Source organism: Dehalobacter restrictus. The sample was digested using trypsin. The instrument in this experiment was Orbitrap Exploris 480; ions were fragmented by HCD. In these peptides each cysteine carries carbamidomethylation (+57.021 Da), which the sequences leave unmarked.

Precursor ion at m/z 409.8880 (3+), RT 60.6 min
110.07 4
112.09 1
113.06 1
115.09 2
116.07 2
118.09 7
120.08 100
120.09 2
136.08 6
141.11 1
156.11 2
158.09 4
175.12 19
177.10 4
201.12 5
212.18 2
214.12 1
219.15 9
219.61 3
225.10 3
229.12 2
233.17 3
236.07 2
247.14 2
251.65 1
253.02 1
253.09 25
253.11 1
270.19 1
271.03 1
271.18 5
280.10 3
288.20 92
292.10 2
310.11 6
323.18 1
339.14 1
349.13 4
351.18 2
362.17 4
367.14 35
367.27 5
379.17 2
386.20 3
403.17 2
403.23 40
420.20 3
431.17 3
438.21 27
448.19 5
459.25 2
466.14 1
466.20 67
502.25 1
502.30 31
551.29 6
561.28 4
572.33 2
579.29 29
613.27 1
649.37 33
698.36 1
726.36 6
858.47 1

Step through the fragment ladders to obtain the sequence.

The precursor at m/z 409.8880, charge 3+, has a neutral mass of 1226.642 Da.

Stepping through the y ions from the C-terminus, beginning from water plus a proton (19.018):
y1 175.12: +156.10 = R
y2 288.20: +113.08 = L/I
y3 403.23: +115.03 = D
y4 502.30: +99.07 = V
y5 649.37: +147.07 = F
Beyond the last y ion, up to the whole peptide (MH+): 578.28 = a gap, left open

b series, N-terminal end first, starting from the mass of a proton (1.007):
b2 253.09: +252.08 = a gap that may be D + H (this step gives no order)
b3 310.11: +57.02 = G
b4 367.14: +57.03 = G
b5 466.20: +99.06 = V
b6 579.29: +113.09 = L/I
b7 726.36: +147.07 = F

Putting the steps together: <gap 252.08>GGVLFVDLR. This is not a full sequence. Each L may be isoleucine.

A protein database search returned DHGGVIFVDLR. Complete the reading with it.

DH weighs 252.086, for the gap of 252.08.
Calculated mass 1226.641 Da; observed 1226.642 Da.

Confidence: almost certain, 99%
Labelled peaks:
y1	175.12
y2	288.20
y3	403.23
y4	502.30
y4^2+	251.65
y5	649.37
b2	253.09
b3	310.11
b4	367.14
b5	466.20
b6	579.29
b7	726.36
y1-NH3	158.09
y2-H2O	270.19
y2-NH3	271.18
y3-NH3	386.20
b3-H2O	292.10
b4-H2O	349.13
b5-H2O	448.19
b6-H2O	561.28
a2	225.10
a4	339.14
a5	438.21
a6	551.29
a7	698.36
internal DL-CO	201.12
internal GGV	214.12
internal FV-CO	219.15
internal DL	229.12
internal FV	247.14
internal HGGV	351.18
internal FVD	362.17
H immonium	110.07
R-NH3 immonium	112.09
F immonium	120.08